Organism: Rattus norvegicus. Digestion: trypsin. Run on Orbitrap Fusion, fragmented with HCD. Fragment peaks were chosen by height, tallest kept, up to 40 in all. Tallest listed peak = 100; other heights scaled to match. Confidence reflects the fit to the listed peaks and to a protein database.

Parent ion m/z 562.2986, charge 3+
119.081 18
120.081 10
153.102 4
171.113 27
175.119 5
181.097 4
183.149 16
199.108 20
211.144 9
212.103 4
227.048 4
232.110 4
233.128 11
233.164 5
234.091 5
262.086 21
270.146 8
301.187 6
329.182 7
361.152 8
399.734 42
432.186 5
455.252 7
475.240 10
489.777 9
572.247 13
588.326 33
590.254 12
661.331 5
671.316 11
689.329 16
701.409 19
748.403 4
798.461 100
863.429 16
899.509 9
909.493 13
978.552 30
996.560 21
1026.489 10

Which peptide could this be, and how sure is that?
{"TC(+57.02)VATGVPTPIINWR": 0.99}

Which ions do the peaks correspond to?
175.119 is y1, 475.240 is y3, 588.326 is y4, 701.409 is y5, 798.461 is y6, 399.734 is y6++, 899.509 is y7, 996.560 is y8, 262.086 is b2, 361.152 is b3, 432.186 is b4, 590.254 is b6, 689.329 is b7, 978.552 is y8-H2O, 489.777 is y8-H2O++, 572.247 is b6-H2O, 671.316 is b7-H2O, 234.091 is a2, 661.331 is a7, 171.113 is int. VA, 181.097 is int. PT-H2O, 183.149 is int. PI-CO, 199.108 is int. PT, 211.144 is int. PI, 329.182 is int. VATG

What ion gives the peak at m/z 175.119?
m/z 175.119 is y1: the last residue (R), charge 1+.

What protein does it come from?
Heparan sulfate proteoglycan 2 (Hspg2, F1LTJ5), residues 443 to 457.

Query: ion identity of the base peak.
At m/z 798.461 the ion is y6, which denotes the last 6 residues (PIINWR), charge 1+.